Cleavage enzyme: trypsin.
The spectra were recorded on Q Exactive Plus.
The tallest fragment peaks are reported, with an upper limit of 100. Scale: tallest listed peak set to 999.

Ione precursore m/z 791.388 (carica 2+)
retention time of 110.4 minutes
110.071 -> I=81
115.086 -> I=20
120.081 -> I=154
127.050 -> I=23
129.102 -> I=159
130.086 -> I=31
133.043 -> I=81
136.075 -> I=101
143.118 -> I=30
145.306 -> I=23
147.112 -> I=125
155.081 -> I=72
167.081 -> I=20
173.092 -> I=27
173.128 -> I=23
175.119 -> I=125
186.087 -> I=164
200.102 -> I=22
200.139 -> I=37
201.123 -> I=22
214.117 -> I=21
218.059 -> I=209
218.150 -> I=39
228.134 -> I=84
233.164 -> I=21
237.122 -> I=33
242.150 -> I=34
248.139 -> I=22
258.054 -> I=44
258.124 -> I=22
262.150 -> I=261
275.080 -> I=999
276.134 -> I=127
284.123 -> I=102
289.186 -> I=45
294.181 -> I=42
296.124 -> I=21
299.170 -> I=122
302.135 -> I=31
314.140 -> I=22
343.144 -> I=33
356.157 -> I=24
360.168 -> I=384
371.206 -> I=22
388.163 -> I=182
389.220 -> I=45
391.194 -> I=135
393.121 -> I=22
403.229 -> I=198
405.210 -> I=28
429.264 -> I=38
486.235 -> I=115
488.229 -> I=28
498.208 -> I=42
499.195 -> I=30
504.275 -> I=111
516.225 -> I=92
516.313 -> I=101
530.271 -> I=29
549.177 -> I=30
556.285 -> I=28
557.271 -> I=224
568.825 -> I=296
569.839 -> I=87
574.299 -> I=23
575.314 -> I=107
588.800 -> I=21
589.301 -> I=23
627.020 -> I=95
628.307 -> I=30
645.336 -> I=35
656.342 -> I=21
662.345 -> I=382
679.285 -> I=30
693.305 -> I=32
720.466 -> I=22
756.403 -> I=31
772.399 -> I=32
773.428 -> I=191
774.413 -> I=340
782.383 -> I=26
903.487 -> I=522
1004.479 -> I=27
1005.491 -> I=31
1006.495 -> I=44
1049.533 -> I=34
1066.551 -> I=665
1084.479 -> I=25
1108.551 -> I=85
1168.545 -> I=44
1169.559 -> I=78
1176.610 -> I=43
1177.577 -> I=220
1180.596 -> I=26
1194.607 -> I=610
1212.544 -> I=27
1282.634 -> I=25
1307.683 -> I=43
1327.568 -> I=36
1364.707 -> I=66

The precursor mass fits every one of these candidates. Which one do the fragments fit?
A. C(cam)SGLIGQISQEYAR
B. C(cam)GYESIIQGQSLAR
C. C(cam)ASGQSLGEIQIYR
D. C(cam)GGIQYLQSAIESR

Choice D (C(cam)GGIQYLQSAIESR). Per candidate, the matched b and y ions number 1 for A, 3 for B, 1 for C and 16 for D.

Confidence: 99%
Matched peaks:
275.080  b3
1066.551  y9
1194.607  y10
903.487  y8
360.168  a4
662.345  y6
262.150  y2
1177.577  y10-NH3
218.059  b2
388.163  b4
391.194  y3
175.119  y1
299.170  internal-GIQ
504.275  y4
575.314  y5
136.075  immonium Y
516.225  b5
228.134  internal-GGI
133.043  a1
1364.707  y12
1307.683  y11
498.208  b5-H2O
242.150  internal-IQ
772.399  y7-H2O
679.285  b6
499.195  b5-NH3
405.210  internal-IQY
488.229  a5
782.383  precursor-H2O++
589.301  y10-H2O++ 13C
588.800  y10-H2O++